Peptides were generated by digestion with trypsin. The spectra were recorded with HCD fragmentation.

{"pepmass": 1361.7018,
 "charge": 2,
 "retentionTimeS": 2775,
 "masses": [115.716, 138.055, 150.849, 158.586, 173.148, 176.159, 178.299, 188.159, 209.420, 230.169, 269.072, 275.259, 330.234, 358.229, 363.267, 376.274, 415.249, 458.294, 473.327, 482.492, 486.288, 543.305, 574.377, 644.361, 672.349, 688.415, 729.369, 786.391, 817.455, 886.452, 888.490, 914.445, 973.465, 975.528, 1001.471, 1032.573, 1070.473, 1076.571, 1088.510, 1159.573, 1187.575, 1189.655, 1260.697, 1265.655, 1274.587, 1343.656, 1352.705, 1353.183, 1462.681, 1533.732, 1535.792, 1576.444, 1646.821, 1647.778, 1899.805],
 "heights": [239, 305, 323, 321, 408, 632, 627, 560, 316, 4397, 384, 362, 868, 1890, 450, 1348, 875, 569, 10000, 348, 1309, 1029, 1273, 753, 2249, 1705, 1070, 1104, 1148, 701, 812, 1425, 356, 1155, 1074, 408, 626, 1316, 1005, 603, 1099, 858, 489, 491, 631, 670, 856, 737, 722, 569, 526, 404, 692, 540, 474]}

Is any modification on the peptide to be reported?
Reportable modification: yes; a TMT 6/10/11-plex tag on the N-terminus and a TMT 6/10/11-plex tag on K24.

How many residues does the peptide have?
Length: 24 residues.

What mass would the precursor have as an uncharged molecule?
2721.389 Da, which is the difference m/z − 1.00728 multiplied by 2.

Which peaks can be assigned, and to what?
376.274 -> y1 +K[TMT6plex] | 473.327 -> y2 +P | 574.377 -> y3 +T | 688.415 -> y4 +N | 817.455 -> y5 +E | 888.490 -> y6 +A | 975.528 -> y7 +S | 1076.571 -> y8 +T | 1189.655 -> y9 +L | 1260.697 -> y10 +A | 1535.792 -> y13 +SST | 358.229 -> b1 +[TMT6plex]-Q | 415.249 -> b2 +G | 486.288 -> b3 +A | 543.305 -> b4 +G | 672.349 -> b5 +E | 729.369 -> b6 +G | 786.391 -> b7 +G | 914.445 -> b8 +Q | 1001.471 -> b9 +S | 1088.510 -> b10 +S | 1187.575 -> b11 +V | 1274.587 -> b12 +S | 1462.681 -> b14 +ST | 1533.732 -> b15 +A | 1646.821 -> b16 +L | 1343.656 -> b13-H2O | 330.234 -> a1 | 458.294 -> a3 | 886.452 -> a8 | 1352.705 -> p-H2O++ | 1353.183 -> p-NH3++ | 230.169 -> whole tag

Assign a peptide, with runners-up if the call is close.
[TMT6plex]-QGAGEGGQSSVSSTALTSAENTPK[TMT6plex]
Confidence: 0.99

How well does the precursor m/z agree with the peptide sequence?
A theoretical m/z of 1361.6984 puts the error at +2.5 ppm.

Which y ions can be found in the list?
y1, y2, y3, y4, y5, y6, y7, y8, y9, y10 and y13.